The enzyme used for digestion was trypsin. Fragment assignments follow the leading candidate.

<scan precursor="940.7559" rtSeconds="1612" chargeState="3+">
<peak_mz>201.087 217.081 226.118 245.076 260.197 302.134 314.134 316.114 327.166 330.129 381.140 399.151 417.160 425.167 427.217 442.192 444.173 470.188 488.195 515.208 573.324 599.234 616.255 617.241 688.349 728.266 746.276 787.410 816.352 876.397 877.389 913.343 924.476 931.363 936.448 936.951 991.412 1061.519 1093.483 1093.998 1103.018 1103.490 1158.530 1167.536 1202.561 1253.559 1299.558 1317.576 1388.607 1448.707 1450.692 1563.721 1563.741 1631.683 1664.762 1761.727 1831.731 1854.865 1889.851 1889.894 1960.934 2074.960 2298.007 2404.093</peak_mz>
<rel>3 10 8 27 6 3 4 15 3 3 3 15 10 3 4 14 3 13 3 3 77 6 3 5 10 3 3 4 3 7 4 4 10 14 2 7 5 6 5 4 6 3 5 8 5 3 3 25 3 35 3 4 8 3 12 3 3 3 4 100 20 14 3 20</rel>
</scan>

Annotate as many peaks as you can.
| m/z | ion |
|---|---|
| 260.197 | y2 +IK |
| 573.324 | y5 +PSE |
| 688.349 | y6 +D |
| 787.410 | y7 +V |
| 924.476 | y8 +H |
| 1061.519 | y9 +H |
| 1448.707 | y13 |
| 1563.741 | y14 +N[Deamidated] |
| 1664.762 | y15 +T |
| 1889.894 | y17 +PQ |
| 1960.934 | y18 +A |
| 2074.960 | y19 +N |
| 2404.093 | y22 +AEE |
| 1202.561 | y22(2+) |
| 245.076 | b2 +DE |
| 316.114 | b3 +A |
| 417.160 | b4 +T |
| 488.195 | b5 +A |
| 617.241 | b6 +E |
| 746.276 | b7 +E |
| 931.363 | b9 +NA |
| 1631.683 | b16 |
| 936.448 | y17-H2O(2+) |
| 936.951 | y17-NH3(2+) |
| 1093.998 | y20-NH3(2+) |
| 1158.530 | y21-NH3(2+) |
| 399.151 | b4-H2O |
| 470.188 | b5-H2O |
| 599.234 | b6-H2O |
| 728.266 | b7-H2O |
| 913.343 | b9-H2O |
| 217.081 | a2 |
| 201.087 | internal EA |
| 226.118 | internal PQ |
| 302.134 | internal EAT |
| 314.134 | internal PSE |
| 327.166 | internal PQT |
| 330.129 | internal AEE |
| 427.217 | internal PSEI |
| 442.192 | internal PQTN[Deamidated] |
| 444.173 | internal AEEN |

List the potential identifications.
#1 DEATAEENAPQTN[Deamidated]GTTQHHVDPSEIK: 98%

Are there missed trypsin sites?
Missed sites: 0.

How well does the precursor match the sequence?
-0.8 ppm, based on a calculated m/z of 940.7567.